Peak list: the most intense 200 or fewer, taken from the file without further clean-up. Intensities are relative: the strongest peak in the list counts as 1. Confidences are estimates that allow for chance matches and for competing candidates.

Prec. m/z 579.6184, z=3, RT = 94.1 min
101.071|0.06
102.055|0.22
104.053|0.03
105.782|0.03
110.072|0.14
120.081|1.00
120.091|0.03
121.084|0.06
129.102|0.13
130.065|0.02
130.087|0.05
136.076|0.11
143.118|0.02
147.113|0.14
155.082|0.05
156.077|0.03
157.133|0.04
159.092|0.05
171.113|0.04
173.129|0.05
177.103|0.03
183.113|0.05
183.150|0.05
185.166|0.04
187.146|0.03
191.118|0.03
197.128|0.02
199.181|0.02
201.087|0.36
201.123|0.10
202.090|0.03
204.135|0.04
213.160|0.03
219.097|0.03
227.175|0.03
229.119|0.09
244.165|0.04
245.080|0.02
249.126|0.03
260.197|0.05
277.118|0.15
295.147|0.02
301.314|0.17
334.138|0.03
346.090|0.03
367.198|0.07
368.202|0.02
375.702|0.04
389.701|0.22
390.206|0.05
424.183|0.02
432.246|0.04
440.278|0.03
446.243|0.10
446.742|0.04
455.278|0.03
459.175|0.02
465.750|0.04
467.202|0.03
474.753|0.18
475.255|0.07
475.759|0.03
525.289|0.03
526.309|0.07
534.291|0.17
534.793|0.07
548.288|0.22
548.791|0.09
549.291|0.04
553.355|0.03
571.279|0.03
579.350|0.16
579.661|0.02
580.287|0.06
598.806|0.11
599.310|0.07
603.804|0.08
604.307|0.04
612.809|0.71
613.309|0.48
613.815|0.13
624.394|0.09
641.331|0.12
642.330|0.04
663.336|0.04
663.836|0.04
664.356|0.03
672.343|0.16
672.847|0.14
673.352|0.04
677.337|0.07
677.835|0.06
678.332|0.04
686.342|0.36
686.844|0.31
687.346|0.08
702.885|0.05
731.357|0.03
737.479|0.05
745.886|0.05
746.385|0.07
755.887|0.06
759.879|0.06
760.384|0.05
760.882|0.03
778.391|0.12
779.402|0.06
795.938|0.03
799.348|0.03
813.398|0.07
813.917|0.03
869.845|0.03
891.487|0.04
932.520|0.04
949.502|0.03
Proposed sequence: GRQLADHLGFEFFEA (confidence 99%)
Formula: C80H113N21O23
Mass error: +0.9 ppm
Matched intensity: 62%
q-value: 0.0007
Protein match: Ras-related protein Rab-3A (Rab3a, P63011)
Position in protein: 150-164
Measured neutral mass: 1735.833 Da
Termini: one end was not made by the enzyme
Residues whose order the peaks leave open: G1-L4, E14-A15
Assignments: 101.071 is imm Q | 102.055 is imm E | 110.072 is imm H | 120.081 is imm F | 121.084 is imm F 13C | 143.118 is internal-LG-CO | 171.113 is internal-LG | 201.087 is y2-H2O | 202.090 is y2-H2O 13C | 219.097 is y2 | 277.118 is internal-FE | 334.138 is internal-GFE | 389.701 is b7 2+ | 390.206 is b7 2+ 13C | 424.183 is internal-FEF | 446.243 is b8 2+ | 446.742 is b8 2+ 13C | 455.278 is b4 | 465.750 is b9-H2O 2+ | 474.753 is b9 2+ | 475.255 is b9 2+ 13C | 475.759 is b9 2+ 13C2 | 526.309 is b5 | 548.288 is b10 2+ | 548.791 is b10 2+ 13C | 549.291 is b10 2+ 13C2 | 603.804 is b11-H2O 2+ | 604.307 is b11-H2O 2+ 13C | 612.809 is b11 2+ | 613.309 is b11 2+ 13C | 613.815 is b11 2+ 13C2 | 641.331 is b6 | 642.330 is b6 13C | 677.337 is b12-H2O 2+ | 677.835 is b12-H2O 2+ 13C | 678.332 is b12-H2O 2+ 13C2 | 686.342 is b12 2+ | 686.844 is b12 2+ 13C | 687.346 is b12 2+ 13C2 | 759.879 is b13 2+ | 760.384 is b13 2+ 13C | 760.882 is b13 2+ 13C2 | 778.391 is b7 | 891.487 is b8

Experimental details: The sample was sourced from Mus musculus. The sample: strain: C57BL/10J; extract: SDS lysate, MED FASP LysC and trypsin digest. Proteolysis was carried out with trypsin. MS/MS on Q Exactive HF, fragmentation by HCD.